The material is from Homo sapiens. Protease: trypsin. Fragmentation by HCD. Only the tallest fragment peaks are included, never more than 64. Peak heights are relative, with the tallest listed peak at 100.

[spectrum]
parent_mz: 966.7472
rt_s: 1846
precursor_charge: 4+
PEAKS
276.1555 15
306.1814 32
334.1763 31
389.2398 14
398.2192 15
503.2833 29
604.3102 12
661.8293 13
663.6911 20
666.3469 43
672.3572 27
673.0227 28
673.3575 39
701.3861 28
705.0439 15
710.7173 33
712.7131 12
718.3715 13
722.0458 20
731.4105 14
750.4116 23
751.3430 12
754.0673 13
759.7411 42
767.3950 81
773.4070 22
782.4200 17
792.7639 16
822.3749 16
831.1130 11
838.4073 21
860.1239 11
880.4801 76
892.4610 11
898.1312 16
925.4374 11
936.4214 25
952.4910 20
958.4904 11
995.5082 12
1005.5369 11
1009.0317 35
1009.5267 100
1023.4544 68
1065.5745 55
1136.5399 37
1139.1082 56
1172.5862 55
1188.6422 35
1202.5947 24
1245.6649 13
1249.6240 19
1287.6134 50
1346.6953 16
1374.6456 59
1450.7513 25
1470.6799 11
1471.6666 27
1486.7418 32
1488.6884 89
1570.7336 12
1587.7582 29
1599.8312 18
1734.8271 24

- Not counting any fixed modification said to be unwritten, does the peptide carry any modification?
  Negative.

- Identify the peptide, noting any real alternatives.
  FLHDNKLTHTDLKPENILFVNSDYELTYNLEK
Certainty: 99%
Close rivals: n/a

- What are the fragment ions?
  y2 +EK 276.1555
y3 +L 389.2398
y4 +N 503.2833
y5 +Y 666.3469
y6 +T 767.3950
y7 +L 880.4801
y8 +E 1009.5267
y9 +Y 1172.5862
y10 +D 1287.6134
y11 +S 1374.6456
y12 +N 1488.6884
y13 +V 1587.7582
y14 +F 1734.8271
b3 +FLH 398.2192
b10++ 604.3102
b11++ +D 661.8293
b12++ +L 718.3715
b13++ +K 782.4200
b16++ +PEN 952.4910
b17++ +I 1009.0317
b17+++ 673.0227
b18++ +L 1065.5745
b18+++ 710.7173
b19++ +F 1139.1082
b19+++ 759.7411
b20++ +V 1188.6422
b20+++ 792.7639
b21++ +N 1245.6649
b23++ +SD 1346.6953
b23+++ 898.1312
b25+++ +YE 995.5082
y12-H2O 1470.6799
y12-NH3 1471.6666
y13-NH3 1570.7336
b13-H2O++ 773.4070
b17+++ 13C 673.3575

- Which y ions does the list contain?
  y2, y3, y4, y5, y6, y7, y8, y9, y10, y11, y12, y13 and y14.